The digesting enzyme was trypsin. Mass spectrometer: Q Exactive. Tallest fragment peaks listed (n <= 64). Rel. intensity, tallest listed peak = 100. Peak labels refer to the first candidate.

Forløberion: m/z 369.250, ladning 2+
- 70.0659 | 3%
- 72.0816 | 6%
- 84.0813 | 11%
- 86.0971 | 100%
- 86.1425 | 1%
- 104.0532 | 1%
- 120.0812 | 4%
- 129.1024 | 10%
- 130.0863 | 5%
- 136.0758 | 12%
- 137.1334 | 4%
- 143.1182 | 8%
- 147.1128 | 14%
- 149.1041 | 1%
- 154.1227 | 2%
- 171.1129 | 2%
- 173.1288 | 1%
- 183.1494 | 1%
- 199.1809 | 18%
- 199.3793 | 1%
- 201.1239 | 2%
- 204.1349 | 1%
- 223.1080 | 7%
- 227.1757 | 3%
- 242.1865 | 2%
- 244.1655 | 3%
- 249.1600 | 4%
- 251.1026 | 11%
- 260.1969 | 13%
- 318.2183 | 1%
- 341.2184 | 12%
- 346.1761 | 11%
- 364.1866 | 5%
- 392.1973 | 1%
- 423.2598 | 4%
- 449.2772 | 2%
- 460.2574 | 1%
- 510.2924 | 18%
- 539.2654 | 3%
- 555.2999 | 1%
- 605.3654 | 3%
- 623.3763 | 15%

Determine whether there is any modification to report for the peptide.
No modification to report.

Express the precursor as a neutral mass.
736.485 Da, from (m/z − 1.00728) × 2.

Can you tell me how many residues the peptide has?
It contains 7 residues.

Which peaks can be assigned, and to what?
147.1128 = y1 +K; 244.1655 = y2 +P; 341.2184 = y3 +P; 171.1129 = b2 +GI; 129.1024 = y1-H2O; 130.0863 = y1-NH3; 143.1182 = a2; 199.1809 = internal II-CO; 227.1757 = internal II; 70.0659 = imm P; 84.0813 = imm K-NH3; 86.0971 = imm L/I

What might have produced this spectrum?
GIIIPPK, probability 90%